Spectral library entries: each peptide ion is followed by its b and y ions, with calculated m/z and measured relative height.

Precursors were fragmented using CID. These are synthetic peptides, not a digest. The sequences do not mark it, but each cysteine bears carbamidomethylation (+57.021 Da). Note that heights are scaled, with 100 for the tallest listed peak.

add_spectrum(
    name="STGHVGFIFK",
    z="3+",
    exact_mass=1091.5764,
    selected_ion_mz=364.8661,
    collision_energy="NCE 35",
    peakList={147.113: (3, "y1"), 189.087: (14, "b2"), 204.136: (1, "y3++"), 241.622: (1, "b5++"), 277.670: (1, "y4++"), 294.181: (5, "y2"), 306.181: (2, "y5++"), 343.666: (4, "b7++"), 355.715: (11, "y6++"), 383.167: (3, "b4"), 407.265: (4, "y3"), 424.245: (3, "y7++"), 452.756: (100, "y8++"), 473.743: (2, "b9++"), 482.236: (1, "b5"), 503.279: (24, "y9++"), 554.334: (4, "y4"), 611.355: (9, "y5"), 710.424: (3, "y6")}
)

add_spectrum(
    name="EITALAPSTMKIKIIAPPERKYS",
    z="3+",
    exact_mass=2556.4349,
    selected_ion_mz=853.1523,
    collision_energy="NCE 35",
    peakList={397.208: (8, "y3"), 415.219: (3, "b4"), 438.732: (2, "y7++"), 528.303: (3, "b5"), 553.309: (2, "y4"), 599.340: (4, "b6"), 749.439: (3, "b14++"), 779.405: (2, "y6"), 805.981: (1, "b15++"), 876.457: (25, "y7"), 947.495: (8, "y8"), 980.058: (100, "y17++"), 1015.513: (59, "b10"), 1060.579: (5, "y9"), 1072.119: (29, "y19++"), 1107.638: (13, "y20++"), 1158.161: (26, "y21++"), 1173.663: (3, "y10")}
)

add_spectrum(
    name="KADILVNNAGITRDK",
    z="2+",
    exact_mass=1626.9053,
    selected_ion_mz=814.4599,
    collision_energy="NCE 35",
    peakList={262.140: (1, "y2"), 315.166: (7, "b3"), 418.241: (2, "y3"), 428.250: (10, "b4"), 437.741: (2, "y8++"), 494.762: (2, "y9++"), 498.777: (1, "b10++"), 519.289: (6, "y4"), 541.334: (8, "b5"), 544.296: (2, "y10++"), 555.319: (4, "b11++"), 600.838: (3, "y11++"), 605.843: (2, "b12++"), 632.373: (6, "y5"), 640.403: (16, "b6"), 657.380: (15, "y12++"), 683.894: (12, "b13++"), 689.394: (16, "y6"), 714.894: (29, "y13++"), 741.407: (73, "b14++"), 750.412: (100, "y14++"), 754.446: (22, "b7"), 760.431: (22, "y7"), 868.489: (3, "b8"), 874.474: (13, "y8"), 939.526: (6, "b9"), 988.517: (43, "y9"), 996.547: (2, "b10"), 1087.585: (38, "y10"), 1109.631: (9, "b11"), 1200.670: (25, "y11"), 1210.679: (2, "b12"), 1313.754: (15, "y12"), 1366.780: (2, "b13"), 1428.781: (2, "y13"), 1481.807: (3, "b14"), 1499.818: (4, "y14")}
)

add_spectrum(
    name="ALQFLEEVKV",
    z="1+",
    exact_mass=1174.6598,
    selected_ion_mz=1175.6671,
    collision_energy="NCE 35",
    peakList={345.250: (3, "y3"), 460.255: (18, "b4"), 474.292: (7, "y4"), 573.340: (30, "b5"), 603.335: (12, "y5"), 702.382: (32, "b6"), 716.419: (7, "y6"), 831.425: (100, "b7"), 863.487: (14, "y7"), 930.493: (90, "b8"), 991.546: (6, "y8"), 1058.588: (12, "b9"), 1104.630: (1, "y9")}
)

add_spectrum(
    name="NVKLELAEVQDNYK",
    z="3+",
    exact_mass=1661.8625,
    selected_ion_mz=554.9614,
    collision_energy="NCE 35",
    peakList={214.119: (6, "b2"), 228.152: (3, "b4++"), 310.176: (5, "y2"), 334.156: (10, "y5++"), 342.214: (3, "b3"), 349.216: (4, "b6++"), 383.690: (35, "y6++"), 384.734: (20, "b7++"), 424.219: (6, "y3"), 448.211: (16, "y7++"), 449.256: (46, "b8++"), 455.298: (2, "b4"), 483.730: (8, "y8++"), 498.790: (54, "b9++"), 539.246: (44, "y4"), 540.272: (15, "y9++"), 562.819: (2, "b10++"), 584.340: (7, "b5"), 620.333: (7, "b11++"), 661.335: (1, "y11++"), 667.305: (100, "y5"), 677.354: (7, "b12++"), 697.424: (20, "b6"), 725.383: (15, "y12++"), 758.886: (10, "b13++"), 766.373: (37, "y6"), 768.461: (28, "b7"), 895.416: (19, "y7"), 897.504: (63, "b8"), 966.453: (2, "y8"), 996.572: (5, "b9")}
)

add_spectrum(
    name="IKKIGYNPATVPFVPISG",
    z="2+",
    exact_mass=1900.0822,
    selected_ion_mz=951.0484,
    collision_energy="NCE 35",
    peakList={373.208: (43, "y4"), 472.277: (4, "y5"), 483.365: (2, "b4"), 641.880: (4, "b12++"), 703.450: (6, "b6"), 715.414: (4, "b13++"), 716.398: (65, "y7"), 764.948: (47, "b14++"), 813.474: (5, "b15++"), 815.466: (9, "y8"), 817.493: (18, "b7"), 830.459: (2, "y16++"), 870.016: (40, "b16++"), 894.506: (2, "y17++"), 913.532: (30, "b17++"), 914.546: (10, "b8"), 916.514: (3, "y9"), 985.583: (4, "b9"), 1084.604: (12, "y11"), 1086.631: (13, "b10"), 1185.699: (100, "b11"), 1198.647: (2, "y12"), 1429.820: (6, "b13"), 1528.889: (85, "b14"), 1531.816: (5, "y15"), 1659.911: (1, "y16")}
)

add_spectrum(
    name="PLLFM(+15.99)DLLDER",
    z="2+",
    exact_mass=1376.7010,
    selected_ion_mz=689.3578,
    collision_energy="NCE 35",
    peakList={211.144: (16, "b2"), 304.162: (92, "y2"), 324.228: (20, "b3"), 419.188: (16, "y3"), 471.297: (16, "b4"), 532.273: (24, "y4"), 584.289: (20, "y9++"), 618.332: (32, "b5"), 640.831: (12, "y10++"), 645.357: (76, "y5"), 733.359: (20, "b6"), 760.384: (32, "y6"), 846.443: (8, "b7"), 907.419: (84, "y7"), 959.527: (16, "b8"), 1054.487: (84, "y8"), 1074.554: (100, "b9"), 1167.571: (84, "y9"), 1203.597: (8, "b10"), 1280.656: (8, "y10")}
)

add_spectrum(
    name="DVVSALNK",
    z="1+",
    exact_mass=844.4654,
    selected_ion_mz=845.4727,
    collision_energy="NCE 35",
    peakList={261.156: (27, "y2"), 314.171: (16, "b3"), 374.240: (44, "y3"), 401.203: (7, "b4"), 445.277: (37, "y4"), 472.240: (33, "b5"), 532.309: (100, "y5"), 585.324: (63, "b6"), 631.377: (56, "y6"), 699.367: (15, "b7"), 730.446: (56, "y7")}
)

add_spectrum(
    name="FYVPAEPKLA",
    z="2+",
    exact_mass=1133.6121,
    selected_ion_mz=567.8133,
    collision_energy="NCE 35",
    peakList={311.139: (53, "b2"), 363.213: (4, "y7++"), 410.207: (37, "b3"), 412.747: (11, "y8++"), 428.287: (7, "y4"), 494.279: (2, "y9++"), 523.289: (5, "b9++"), 557.329: (1, "y5"), 628.366: (1, "y6"), 707.340: (5, "b6"), 725.419: (100, "y7"), 824.488: (14, "y8"), 932.488: (1, "b8")}
)

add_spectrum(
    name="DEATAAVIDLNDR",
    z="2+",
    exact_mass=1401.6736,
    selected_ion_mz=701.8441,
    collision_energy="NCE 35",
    peakList={245.077: (5, "b2"), 290.146: (4, "y2"), 316.114: (8, "b3"), 373.196: (2, "y6++"), 404.189: (21, "y3"), 417.162: (9, "b4"), 422.730: (1, "y7++"), 458.248: (3, "y8++"), 488.199: (11, "b5"), 493.767: (2, "y9++"), 517.273: (19, "y4"), 559.236: (34, "b6"), 579.809: (10, "y11++"), 632.300: (83, "y5"), 644.331: (7, "y12++"), 658.304: (66, "b7"), 745.384: (100, "y6"), 771.388: (45, "b8"), 844.452: (66, "y7"), 886.415: (16, "b9"), 915.489: (49, "y8"), 986.527: (25, "y9"), 999.499: (15, "b10"), 1087.574: (10, "y10"), 1113.542: (7, "b11"), 1158.611: (5, "y11"), 1228.569: (4, "b12")}
)

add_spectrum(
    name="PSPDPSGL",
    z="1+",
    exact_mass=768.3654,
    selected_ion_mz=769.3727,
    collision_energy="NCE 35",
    peakList={276.155: (2, "y3"), 373.208: (56, "y4"), 397.172: (19, "b4"), 488.235: (3, "y5"), 494.225: (2, "b5"), 581.257: (3, "b6"), 585.288: (100, "y6"), 638.278: (6, "b7"), 672.320: (12, "y7")}
)

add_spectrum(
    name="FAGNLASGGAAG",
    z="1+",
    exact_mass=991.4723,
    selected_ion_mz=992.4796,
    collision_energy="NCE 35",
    peakList={419.188: (2, "y6"), 490.226: (8, "y7"), 503.261: (4, "b5"), 574.298: (12, "b6"), 603.310: (4, "y8"), 661.330: (4, "b7"), 717.353: (2, "y9"), 718.352: (5, "b8"), 774.374: (9, "y10"), 775.373: (10, "b9"), 845.411: (1, "y11"), 846.410: (61, "b10"), 917.448: (100, "b11")}
)